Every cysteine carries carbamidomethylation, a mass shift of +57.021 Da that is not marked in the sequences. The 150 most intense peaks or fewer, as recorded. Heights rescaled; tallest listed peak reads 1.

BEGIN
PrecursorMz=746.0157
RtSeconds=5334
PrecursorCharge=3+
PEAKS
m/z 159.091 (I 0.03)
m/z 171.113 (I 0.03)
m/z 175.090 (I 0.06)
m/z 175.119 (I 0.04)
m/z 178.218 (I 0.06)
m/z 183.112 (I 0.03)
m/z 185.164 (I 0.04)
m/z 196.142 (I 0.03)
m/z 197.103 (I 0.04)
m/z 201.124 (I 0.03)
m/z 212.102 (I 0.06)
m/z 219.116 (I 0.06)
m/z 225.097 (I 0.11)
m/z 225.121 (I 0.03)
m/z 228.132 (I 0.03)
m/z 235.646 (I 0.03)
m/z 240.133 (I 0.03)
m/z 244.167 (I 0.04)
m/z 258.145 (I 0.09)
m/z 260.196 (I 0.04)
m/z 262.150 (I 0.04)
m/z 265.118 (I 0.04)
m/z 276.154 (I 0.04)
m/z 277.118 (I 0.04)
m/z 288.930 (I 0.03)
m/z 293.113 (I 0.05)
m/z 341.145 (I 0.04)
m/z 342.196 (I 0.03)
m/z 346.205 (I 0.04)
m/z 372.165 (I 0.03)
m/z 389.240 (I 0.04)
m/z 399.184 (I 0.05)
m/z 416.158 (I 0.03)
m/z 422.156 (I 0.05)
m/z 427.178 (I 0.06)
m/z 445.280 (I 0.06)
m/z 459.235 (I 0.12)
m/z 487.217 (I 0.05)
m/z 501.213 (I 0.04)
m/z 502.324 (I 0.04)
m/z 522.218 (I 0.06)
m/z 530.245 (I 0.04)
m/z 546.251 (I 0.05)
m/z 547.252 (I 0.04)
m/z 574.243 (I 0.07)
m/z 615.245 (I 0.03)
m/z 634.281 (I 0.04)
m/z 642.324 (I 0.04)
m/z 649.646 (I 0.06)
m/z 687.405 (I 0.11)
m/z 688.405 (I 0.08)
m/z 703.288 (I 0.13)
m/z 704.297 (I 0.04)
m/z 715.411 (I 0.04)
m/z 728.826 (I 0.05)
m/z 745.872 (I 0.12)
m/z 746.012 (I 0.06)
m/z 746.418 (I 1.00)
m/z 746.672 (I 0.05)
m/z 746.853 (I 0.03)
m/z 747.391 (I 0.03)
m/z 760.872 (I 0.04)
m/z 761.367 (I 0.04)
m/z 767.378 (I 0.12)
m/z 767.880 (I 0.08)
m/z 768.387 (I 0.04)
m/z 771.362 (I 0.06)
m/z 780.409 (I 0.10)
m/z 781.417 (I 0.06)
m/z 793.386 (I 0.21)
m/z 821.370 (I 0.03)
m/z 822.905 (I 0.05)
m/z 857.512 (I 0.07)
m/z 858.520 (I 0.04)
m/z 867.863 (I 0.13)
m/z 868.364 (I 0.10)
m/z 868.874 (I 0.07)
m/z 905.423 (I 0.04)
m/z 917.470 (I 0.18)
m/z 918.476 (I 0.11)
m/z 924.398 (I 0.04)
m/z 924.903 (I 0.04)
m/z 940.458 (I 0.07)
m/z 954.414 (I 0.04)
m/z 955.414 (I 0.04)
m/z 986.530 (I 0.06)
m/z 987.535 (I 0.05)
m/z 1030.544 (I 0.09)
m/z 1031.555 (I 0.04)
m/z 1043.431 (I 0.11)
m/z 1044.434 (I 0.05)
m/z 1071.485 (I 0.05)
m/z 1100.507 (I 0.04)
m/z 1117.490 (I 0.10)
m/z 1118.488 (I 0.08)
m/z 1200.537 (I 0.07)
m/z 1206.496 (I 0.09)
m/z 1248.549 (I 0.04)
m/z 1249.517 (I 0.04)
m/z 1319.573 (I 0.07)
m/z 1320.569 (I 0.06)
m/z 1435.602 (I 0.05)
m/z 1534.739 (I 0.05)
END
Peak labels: 276.15 = y2 +EK, 389.24 = y3 +L, 502.32 = y4 +L, 780.41 = y6 +YD, 917.47 = y7 +H, 459.24 = y7(2+), 1030.54 = y8 +I, 767.38 = y12(2+), 905.42 = y14(2+) +FE, 649.65 = y15(3+) +H, 427.18 = b4, 574.24 = b5 +F, 703.29 = b6 +E, 1043.43 = b9 +PNE, 522.22 = b9(2+), 1206.50 = b10 +Y, 1319.57 = b11 +I, 728.83 = b12(2+) +H, 867.86 = b14(2+) +YD, 924.40 = b15(2+) +L, 258.15 = y2-H2O, 822.91 = y13-H2O(2+), 175.09 = a2, 546.25 = a5, 746.01 = precursor(3+), 341.15 = int EPN, 372.17 = int SHF, 416.16 = int HYD, 704.30 = b6+i, 767.88 = y12(2+)+i, 768.39 = y12(2+)+2i, 781.42 = y6+i, 868.36 = b14(2+)+i, 918.48 = y7+i, 924.90 = b15(2+)+i, 1031.56 = y8+i, 1044.43 = b9+i, 1320.57 = b11+i
Best hit: AMSHFEPNEYIHYDLLEK [confident, 99%]
Matched intensity: 39%
Bond coverage: 11 of 17
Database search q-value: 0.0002
Organism: Homo sapiens
Cleavage: one end was not made by the enzyme

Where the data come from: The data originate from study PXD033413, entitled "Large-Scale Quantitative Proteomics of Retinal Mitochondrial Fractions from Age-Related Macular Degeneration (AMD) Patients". Source organism: Homo sapiens. The sample: material: retinal pigment epithelium, organelle-enriched fraction; clinical group: early AMD (Minnesota Grading System stage 2). The protein sample was treated with trypsin for digestion. The measurements were made on Orbitrap Fusion Lumos.